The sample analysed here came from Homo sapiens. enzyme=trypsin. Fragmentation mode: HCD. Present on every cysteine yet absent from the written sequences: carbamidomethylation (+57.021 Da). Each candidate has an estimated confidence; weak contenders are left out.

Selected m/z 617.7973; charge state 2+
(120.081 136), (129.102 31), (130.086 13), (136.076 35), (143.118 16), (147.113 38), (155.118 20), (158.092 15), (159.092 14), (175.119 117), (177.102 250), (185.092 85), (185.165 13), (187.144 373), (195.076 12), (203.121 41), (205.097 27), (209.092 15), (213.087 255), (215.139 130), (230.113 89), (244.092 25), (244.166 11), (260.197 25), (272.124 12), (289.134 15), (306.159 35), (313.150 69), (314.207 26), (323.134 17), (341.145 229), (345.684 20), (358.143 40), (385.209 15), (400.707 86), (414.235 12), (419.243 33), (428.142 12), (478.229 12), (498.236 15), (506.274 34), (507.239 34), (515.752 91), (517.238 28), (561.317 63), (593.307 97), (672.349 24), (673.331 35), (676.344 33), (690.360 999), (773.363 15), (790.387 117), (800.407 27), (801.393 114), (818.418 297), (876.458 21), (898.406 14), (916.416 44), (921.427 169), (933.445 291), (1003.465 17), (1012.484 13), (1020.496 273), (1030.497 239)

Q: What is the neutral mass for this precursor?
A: 1233.580 Da [(m/z − 1.00728) × 2].

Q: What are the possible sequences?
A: GFPDQPSSLMR
Conf.: near certain

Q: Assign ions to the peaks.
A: 120.081 [imm(F)], 158.092 [y1-NH3], 175.119 [y1], 177.102 [a2], 185.092 [internal-PS], 205.097 [b2], 213.087 [internal-PD], 244.092 [internal-DQ], 272.124 [internal-PSS], 289.134 [y2-NH3], 306.159 [y2], 313.150 [internal-QPS], 341.145 [internal-PDQ], 345.684 [y6++], 385.209 [internal-PSSL], 400.707 [y7-H2O++], 419.243 [y3], 506.274 [y4], 507.239 [y9-NH3++], 515.752 [y9++], 593.307 [y5], 672.349 [y6-H2O], 673.331 [y6-NH3], 690.360 [y6], 800.407 [y7-H2O], 801.393 [y7-NH3], 818.418 [y7], 916.416 [y8-NH3], 933.445 [y8], 1012.484 [y9-H2O], 1030.497 [y9]

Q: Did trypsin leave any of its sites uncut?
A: No missed sites.

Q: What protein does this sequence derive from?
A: Ubiquilin-3 (UBQLN3, Q9H347), residues 149 to 159.

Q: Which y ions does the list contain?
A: y1, y2, y3, y4, y5, y6, y7, y8 and y9.

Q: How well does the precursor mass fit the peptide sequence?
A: The calculated m/z comes out at 617.7979, for an error of -0.9 ppm.